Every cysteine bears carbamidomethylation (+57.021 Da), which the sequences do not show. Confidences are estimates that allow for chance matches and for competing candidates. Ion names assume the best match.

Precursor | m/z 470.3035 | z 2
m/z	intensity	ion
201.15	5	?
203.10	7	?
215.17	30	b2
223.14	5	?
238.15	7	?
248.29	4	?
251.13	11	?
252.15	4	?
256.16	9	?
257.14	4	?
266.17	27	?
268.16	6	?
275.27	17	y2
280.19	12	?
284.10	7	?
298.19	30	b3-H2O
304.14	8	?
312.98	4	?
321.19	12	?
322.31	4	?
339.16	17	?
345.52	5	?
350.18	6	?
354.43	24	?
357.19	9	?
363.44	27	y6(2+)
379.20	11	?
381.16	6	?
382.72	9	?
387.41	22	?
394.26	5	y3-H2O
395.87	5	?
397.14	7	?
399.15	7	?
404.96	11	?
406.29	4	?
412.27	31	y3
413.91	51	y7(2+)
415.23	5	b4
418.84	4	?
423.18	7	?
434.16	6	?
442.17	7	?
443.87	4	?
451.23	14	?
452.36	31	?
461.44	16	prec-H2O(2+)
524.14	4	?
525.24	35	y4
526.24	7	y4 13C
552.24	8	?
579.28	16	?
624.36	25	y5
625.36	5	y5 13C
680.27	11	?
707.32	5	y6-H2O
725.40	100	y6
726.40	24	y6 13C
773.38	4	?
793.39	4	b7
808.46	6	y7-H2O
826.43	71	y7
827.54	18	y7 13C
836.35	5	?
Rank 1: ITTVLHKK (confident)
Formula: C43H78N12O11; Theoretical neutral mass: 938.5913 Da; Backbone bonds with an ion: 7 of 7; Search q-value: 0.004; Source protein: Elongation factor Tu (tuf, P33166); Position in protein: 32-39; Protein's organism: Bacillus subtilis; Observed mass: 938.592 Da; Peptide ends: one end was not made by the enzyme; Residues whose order the peaks leave open: none

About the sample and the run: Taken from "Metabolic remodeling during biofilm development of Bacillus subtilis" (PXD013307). Source species: Bacillus subtilis subsp. subtilis NCIB 3610 = ATCC 6051 = DSM 10. Recorded for this sample: strain: NCIB 3610; material: pellicle biofilm cells; time: 32 h. Proteins were cut into peptides with trypsin. The technique used to fragment the peptides was HCD. The fragment scans are low resolution (about ±0.5 m/z).